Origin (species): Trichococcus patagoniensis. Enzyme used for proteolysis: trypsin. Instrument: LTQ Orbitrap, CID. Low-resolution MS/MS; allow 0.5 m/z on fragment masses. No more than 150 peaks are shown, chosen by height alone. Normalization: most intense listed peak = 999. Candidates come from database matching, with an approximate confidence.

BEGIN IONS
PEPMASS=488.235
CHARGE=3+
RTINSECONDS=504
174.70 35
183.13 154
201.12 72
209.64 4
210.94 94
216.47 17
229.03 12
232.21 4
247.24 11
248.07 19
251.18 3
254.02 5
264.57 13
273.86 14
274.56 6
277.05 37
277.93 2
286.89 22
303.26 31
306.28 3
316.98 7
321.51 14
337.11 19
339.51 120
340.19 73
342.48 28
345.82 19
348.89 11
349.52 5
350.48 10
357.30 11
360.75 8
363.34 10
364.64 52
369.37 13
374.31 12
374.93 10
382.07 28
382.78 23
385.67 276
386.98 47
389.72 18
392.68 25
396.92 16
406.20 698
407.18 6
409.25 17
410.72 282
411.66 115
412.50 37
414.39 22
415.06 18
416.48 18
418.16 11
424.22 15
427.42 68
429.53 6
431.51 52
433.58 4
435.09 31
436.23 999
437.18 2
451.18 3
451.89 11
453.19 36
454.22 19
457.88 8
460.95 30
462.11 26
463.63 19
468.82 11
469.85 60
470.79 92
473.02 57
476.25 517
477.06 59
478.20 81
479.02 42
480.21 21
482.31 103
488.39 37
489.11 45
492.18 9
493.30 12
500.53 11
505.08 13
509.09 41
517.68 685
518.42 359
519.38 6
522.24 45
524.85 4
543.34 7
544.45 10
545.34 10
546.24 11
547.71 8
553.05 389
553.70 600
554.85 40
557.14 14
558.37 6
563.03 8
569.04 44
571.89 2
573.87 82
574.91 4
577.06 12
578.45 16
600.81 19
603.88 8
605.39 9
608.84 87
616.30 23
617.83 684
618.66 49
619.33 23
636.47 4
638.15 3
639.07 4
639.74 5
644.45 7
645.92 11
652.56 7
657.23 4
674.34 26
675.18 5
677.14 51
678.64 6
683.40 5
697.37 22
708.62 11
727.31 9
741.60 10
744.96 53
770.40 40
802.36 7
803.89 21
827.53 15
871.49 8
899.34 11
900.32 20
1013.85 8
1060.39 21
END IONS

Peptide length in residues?
Number of residues: 12.

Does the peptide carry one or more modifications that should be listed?
No.

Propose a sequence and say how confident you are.
EVEAYTSHDKQR (prob. 99%)

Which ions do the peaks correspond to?
201.12 a2, 210.94 b2-H2O, 303.26 y2, 340.19 b3-H2O, 385.67 y6²⁺, 436.23 y7²⁺, 482.31 precursor-H2O³⁺, 517.68 y8²⁺, 553.70 y9²⁺, 608.84 y10-H2O²⁺, 617.83 y10²⁺, 770.40 y6

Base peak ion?
The ion at m/z 436.23 is y7²⁺, corresponding to the last 7 residues (TSHDKQR), charge 2+.

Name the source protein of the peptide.
Lipopolysaccharide/colanic/teichoic acid biosynthesis glycosyltransferase (C8U37_10233, A0A2T5IQ67), residues 156 to 167.

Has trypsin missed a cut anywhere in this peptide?
1, located after K10.